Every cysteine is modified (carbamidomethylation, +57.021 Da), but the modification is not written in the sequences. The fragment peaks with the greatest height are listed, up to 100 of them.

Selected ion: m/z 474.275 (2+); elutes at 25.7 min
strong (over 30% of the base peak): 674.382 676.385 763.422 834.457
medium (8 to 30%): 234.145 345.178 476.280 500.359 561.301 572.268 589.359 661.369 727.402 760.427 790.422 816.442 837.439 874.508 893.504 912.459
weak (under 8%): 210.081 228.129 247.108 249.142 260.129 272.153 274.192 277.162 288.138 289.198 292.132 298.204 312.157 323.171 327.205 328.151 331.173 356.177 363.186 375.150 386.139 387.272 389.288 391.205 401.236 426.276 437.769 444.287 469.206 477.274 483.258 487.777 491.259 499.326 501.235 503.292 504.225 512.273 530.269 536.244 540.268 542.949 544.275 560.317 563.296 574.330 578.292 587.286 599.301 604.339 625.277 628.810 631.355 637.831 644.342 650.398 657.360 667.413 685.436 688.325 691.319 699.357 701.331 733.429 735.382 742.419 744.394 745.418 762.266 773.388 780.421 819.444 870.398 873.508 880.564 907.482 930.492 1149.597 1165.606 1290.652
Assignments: 234.145 is y2, 345.178 is y3-H2O, 363.186 is y3, 476.280 is y4, 589.359 is y5, 676.385 is y6, 745.418 is y7-H2O, 763.422 is y7, 816.442 is y8-H2O, 834.457 is y8
Likeliest peptide: LASSLLESK - confident, 99%
Backbone bonds with an ion: 7 of 8 | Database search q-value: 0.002 | Protein: UDP-N-acetylglucosamine--N-acetylmuramyl-(pentapeptide) pyrophosphoryl-undecaprenol N-acetylglucosamine transferase (murG, A5FIY3) | Position in protein: 80-88 | Species: Flavobacterium johnsoniae

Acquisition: The sample derives from Flavobacterium johnsoniae. Protease: trypsin. The data come from timsTOF Pro.